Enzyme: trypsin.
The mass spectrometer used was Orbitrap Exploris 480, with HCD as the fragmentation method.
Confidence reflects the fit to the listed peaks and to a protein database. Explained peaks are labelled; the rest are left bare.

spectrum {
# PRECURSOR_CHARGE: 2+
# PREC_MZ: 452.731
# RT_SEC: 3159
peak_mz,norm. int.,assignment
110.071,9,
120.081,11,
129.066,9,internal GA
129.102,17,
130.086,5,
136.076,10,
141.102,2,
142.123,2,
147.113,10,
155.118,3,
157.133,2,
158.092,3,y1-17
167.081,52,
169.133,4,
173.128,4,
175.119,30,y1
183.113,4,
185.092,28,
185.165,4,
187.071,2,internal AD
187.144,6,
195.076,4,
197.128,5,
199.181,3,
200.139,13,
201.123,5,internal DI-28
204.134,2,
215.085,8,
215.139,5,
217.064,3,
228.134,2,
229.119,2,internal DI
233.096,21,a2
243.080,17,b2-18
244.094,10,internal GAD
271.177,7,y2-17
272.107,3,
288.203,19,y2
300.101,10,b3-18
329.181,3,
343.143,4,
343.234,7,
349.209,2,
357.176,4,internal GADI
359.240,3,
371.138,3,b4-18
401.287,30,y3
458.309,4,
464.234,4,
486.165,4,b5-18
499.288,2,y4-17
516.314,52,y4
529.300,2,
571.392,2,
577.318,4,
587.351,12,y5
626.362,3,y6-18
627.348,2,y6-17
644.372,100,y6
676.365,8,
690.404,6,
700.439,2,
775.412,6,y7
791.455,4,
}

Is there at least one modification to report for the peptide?
No, none to report.

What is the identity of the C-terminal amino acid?
Arginine, i.e. R.

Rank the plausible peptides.
EMGADILR (0.99)